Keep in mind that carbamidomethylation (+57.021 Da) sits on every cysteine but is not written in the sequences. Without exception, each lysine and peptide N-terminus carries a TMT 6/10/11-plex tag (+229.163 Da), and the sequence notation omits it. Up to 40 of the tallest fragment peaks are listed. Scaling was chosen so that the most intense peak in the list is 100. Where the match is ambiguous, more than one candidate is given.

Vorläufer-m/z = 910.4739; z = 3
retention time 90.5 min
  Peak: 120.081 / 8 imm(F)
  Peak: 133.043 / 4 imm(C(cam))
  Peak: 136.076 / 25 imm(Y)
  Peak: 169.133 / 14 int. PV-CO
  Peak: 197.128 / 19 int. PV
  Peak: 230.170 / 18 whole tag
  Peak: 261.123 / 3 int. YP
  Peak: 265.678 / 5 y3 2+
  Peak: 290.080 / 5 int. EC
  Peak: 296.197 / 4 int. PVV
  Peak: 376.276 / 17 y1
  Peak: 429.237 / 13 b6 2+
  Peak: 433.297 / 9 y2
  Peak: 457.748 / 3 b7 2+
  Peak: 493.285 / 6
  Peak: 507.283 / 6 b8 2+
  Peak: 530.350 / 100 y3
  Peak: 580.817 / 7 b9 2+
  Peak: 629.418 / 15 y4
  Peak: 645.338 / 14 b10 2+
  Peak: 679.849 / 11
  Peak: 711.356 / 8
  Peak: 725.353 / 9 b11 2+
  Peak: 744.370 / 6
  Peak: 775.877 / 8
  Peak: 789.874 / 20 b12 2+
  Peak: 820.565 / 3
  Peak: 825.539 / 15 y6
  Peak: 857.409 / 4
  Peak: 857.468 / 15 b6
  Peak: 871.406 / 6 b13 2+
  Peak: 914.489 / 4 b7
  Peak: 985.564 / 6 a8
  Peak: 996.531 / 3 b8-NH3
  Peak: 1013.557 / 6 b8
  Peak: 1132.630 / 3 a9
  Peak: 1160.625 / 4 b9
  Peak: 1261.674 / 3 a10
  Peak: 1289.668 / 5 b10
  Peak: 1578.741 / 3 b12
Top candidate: VREAGDGVFECEYYPVVPGK
Match confidence: very strong, 99%
Lower-ranked matches: -
Formula: C118[13C]8H191N27[15N]2O36S
Theoretical neutral mass: 2728.3936 Da
Matched intensity: 90%
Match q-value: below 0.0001
Protein match: Filamin-C (FLNC, Q14315)
Stretches of unproven order: V1-D6, P15-V16

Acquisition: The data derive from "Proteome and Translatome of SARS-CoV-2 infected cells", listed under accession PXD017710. In terms of species, the sample is from Homo sapiens. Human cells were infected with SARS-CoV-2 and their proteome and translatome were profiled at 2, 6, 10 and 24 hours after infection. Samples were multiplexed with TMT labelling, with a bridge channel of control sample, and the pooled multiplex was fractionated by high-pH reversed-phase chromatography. Experimental condition: run type: fraction series; material: cells; fraction: 4. The peptides come from proteins digested with trypsin. Fragmentation by HCD; spectra measured on Q Exactive HF.